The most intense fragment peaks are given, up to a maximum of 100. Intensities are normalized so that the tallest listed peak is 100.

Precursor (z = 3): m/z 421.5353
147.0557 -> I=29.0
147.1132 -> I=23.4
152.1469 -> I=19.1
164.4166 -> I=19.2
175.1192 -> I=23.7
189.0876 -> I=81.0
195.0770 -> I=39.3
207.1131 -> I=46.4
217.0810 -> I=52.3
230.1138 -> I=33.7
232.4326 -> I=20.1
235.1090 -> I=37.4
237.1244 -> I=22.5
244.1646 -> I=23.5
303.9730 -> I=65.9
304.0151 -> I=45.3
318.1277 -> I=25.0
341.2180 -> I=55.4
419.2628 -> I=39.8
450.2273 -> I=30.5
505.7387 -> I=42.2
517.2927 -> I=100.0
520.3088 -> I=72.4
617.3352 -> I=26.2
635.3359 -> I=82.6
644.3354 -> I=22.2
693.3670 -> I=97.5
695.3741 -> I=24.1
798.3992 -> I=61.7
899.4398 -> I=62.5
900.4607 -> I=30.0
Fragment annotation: 147.1132 y1 +K; 419.2628 y4 +SGK; 520.3088 y5 +T; 635.3359 y6 +D; 798.3992 y7 +Y; 899.4398 y8 +T; 450.2273 y8(2+); 235.1090 b2 +FS; 505.7387 y9-H2O(2+); 207.1131 a2; 318.1277 internal-SET
Peptide call: FSETYDTSGKK
Estimated probability: 0.99
PTMs: none
Chemical formula: C55H83N13O21
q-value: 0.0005
From protein: Inositol polyphosphate 5-phosphatase K isoform X2 (inpp5kb, A0A8M2B205)
Position in protein: 310-320
Order not fixed by the main ion series: F1-S2, S8-K10

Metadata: The sample comes from Danio rerio. Outer segments isolated from dissected retinae, sucrose gradient enrichment, iST kit digestion (trypsin), iRT spike-in; nanoLC C18 (M-Class) on Q Exactive HF-X, DDA top20 HCD, label-free quantification. Sample conditions: material: photoreceptor outer segments (retina); genotype: bbs1 knockout; time: adult, 5 months; extract: sucrose gradient enriched outer segments. Digestion: trypsin. The method of fragmentation was HCD.